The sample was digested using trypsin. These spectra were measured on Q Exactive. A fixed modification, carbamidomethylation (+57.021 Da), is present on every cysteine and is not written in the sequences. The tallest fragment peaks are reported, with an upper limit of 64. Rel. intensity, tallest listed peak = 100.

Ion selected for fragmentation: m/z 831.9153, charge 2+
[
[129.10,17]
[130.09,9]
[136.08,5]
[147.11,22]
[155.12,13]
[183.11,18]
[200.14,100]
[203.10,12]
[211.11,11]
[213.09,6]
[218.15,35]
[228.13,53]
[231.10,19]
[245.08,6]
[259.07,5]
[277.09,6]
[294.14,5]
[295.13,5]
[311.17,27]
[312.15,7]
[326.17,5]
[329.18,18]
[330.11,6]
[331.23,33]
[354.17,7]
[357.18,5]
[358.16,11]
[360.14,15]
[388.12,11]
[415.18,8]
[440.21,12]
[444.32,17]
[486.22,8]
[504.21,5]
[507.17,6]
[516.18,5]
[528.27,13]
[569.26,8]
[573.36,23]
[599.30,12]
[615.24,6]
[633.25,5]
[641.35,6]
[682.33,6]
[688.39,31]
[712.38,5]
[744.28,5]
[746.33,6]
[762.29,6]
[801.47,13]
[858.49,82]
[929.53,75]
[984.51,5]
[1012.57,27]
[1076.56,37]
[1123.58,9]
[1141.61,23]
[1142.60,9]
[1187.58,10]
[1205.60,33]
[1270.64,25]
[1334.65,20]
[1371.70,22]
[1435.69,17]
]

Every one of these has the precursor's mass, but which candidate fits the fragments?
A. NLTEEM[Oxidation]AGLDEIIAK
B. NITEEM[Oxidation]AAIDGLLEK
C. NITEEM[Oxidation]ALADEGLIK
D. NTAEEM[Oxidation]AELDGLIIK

NLTEEM[Oxidation]AGLDEIIAK, labeled A. b and y ions matched: 15 for A, 9 for B, 9 for C and 1 for D.

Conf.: 0.99
Interpreted peaks:
  147.11 y1
  218.15 y2
  331.23 y3
  444.32 y4
  573.36 y5
  688.39 y6
  801.47 y7
  858.49 y8
  929.53 y9
  1076.56 y10
  1205.60 y11
  1334.65 y12
  1435.69 y13
  228.13 b2
  329.18 b3
  129.10 y1-H2O
  130.09 y1-NH3
  1012.57 y10-CH4SO
  1141.61 y11-CH4SO
  1270.64 y12-CH4SO
  1371.70 y13-CH4SO
  211.11 b2-NH3
  311.17 b3-H2O
  312.15 b3-NH3
  440.21 b4-H2O
  569.26 b5-H2O
  200.14 a2
  203.10 int. TE-CO
  213.09 int. TE-H2O
  231.10 int. TE
  245.08 int. DE
  259.07 int. EM[Oxidation]-H2O
  277.09 int. EM[Oxidation]
  357.18 int. AGLD
  358.16 int. LDE
  360.14 int. TEE
  415.18 int. GLDE
  507.17 int. TEEM[Oxidation]